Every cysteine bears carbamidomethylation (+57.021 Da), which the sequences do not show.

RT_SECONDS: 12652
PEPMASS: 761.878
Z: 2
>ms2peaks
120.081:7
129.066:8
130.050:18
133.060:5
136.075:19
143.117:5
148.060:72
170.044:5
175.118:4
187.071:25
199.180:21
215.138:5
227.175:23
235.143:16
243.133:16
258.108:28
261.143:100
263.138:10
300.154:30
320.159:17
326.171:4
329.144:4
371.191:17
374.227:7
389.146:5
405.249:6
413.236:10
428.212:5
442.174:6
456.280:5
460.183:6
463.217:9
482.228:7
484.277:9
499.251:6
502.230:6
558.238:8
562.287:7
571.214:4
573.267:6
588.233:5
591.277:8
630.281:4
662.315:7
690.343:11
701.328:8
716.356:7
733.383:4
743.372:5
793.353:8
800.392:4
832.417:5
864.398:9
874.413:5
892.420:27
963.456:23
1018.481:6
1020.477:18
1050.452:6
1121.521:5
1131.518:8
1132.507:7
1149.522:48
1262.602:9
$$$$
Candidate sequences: {"VYGLEQAMAGELLE": "99%"}
Chemical formula: C67H107N15O23S; Calculated monoisotopic mass: 1521.7385 Da; Cleavages seen: 10 of 13; Precursor neutral mass: 1521.741 Da
Fragment matches:
int. AG: 129.07
y1-18: 130.05
Y immonium: 136.08
y1: 148.06
int. GE: 187.07
int. LL-28: 199.18
int. LL: 227.18
a2: 235.14
y2-18: 243.13
int. EQ: 258.11
y2: 261.14
b2: 263.14
int. GLE: 300.15
b3: 320.16
int. EQA: 329.14
int. LEQ: 371.19
y3: 374.23
int. MAGE: 389.15
int. GELL: 413.24
int. GLEQ: 428.21
int. EQAM: 460.18
int. YGLE: 463.22
b5: 562.29
b6: 690.34
b7-18: 743.37
b8-18: 874.41
b8: 892.42
b9: 963.46
b10: 1020.48
a11: 1121.52
b11-18: 1131.52
b11: 1149.52
b12: 1262.60

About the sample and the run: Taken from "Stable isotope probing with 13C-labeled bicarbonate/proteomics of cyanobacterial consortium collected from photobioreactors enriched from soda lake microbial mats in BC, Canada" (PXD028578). Origin (species): Phormidium sp. OSCR. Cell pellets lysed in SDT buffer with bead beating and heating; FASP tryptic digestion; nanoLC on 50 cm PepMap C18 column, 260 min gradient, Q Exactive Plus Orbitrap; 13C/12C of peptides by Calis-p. Proteins were subjected to digestion with trypsin. Ion dissociation was performed by HCD.